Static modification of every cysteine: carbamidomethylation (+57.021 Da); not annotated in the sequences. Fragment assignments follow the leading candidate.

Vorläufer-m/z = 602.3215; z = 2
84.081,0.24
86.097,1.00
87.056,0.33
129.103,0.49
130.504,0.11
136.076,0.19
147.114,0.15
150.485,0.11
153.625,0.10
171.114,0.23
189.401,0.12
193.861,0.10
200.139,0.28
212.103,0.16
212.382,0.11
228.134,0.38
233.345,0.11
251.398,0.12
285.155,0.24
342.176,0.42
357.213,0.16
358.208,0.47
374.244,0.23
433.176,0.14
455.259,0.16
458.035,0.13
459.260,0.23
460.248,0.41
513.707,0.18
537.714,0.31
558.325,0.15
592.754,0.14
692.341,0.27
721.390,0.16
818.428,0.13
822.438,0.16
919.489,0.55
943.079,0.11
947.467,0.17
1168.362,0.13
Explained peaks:
147.114	y1
358.208	y3
459.260	y4
558.325	y5
721.390	y6
822.438	y7
919.489	y8
460.248	y8++
171.114	b2
285.155	b3
129.103	y1-H2O
212.103	int NP
84.081	imm K-NH3
86.097	imm L/I
87.056	imm N
136.076	imm Y
Call: LGNPTYVTPNK
Probability: 99%
Modified residues: none | Monoisotopic mass: 1202.6295 Da | Backbone bonds with an ion: 8 of 10 | Taxon: Bacillus atrophaeus | Measured neutral mass: 1202.628 Da | Order taken from the database: L1-G2, P9-N10

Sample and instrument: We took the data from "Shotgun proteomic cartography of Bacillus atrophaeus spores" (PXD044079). Source species: Bacillus atrophaeus ATCC 9372. Sample details: strain: ATCC 9372; material: spores; extract: SDS-PAGE single band, trypsin digest. The protein sample was treated with trypsin for digestion. The data come from Q Exactive HF.